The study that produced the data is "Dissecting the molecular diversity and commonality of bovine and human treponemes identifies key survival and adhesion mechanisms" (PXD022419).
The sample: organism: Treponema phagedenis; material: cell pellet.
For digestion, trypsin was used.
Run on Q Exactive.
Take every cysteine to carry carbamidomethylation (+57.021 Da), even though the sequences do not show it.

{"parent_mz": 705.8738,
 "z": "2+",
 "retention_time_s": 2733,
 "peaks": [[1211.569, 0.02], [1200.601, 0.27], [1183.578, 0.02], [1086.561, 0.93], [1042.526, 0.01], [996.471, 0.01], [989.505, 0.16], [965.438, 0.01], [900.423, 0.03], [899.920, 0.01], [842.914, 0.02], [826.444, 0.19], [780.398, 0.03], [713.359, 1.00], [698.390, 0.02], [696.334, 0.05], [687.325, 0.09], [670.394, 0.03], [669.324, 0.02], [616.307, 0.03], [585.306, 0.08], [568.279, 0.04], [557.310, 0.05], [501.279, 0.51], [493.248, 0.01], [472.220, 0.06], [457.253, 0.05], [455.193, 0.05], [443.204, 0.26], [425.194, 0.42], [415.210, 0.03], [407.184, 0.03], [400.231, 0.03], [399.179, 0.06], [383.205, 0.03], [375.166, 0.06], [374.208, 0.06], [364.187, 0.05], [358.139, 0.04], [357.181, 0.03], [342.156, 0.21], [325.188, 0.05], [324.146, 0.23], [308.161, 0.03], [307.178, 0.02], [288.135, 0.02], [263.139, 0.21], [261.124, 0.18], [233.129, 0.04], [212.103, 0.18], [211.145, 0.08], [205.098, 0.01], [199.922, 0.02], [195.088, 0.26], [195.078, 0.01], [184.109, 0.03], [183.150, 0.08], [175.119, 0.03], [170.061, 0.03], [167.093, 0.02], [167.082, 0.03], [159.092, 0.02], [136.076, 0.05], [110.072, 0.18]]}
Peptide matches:
- LPNPYIPDTPQR, secure, 99%
Mods: none
Elemental formula: C64H99N17O19
Calculated monoisotopic mass: 1409.7303 Da
Mass error: +1.9 ppm
Matched intensity: 64%
Bonds covered: 9 of 11
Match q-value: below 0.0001
Stretches of unproven order: L1-P2, P10-Q11
Marked peaks: Imm-Y = 136.076, y1 = 175.119, a2 = 183.150, internal PN-CO = 184.109, b2 = 211.145, internal PN = 212.103, internal PY-CO = 233.129, internal PY = 261.124, b3-H2O = 307.178, b3-NH3 = 308.161, b3 = 325.188, y6++ = 357.181, internal PYI = 374.208, internal NPY = 375.166, y3-NH3 = 383.205, y3 = 400.231, internal PNPY = 472.220, y4 = 501.279, a5 = 557.310, b5-NH3 = 568.279, b5 = 585.306, y5 = 616.307, a6 = 670.394, y6-NH3 = 696.334, b6 = 698.390, y6 = 713.359, y7 = 826.444, y8 = 989.505, y9 = 1086.561, y10-NH3 = 1183.578, y10 = 1200.601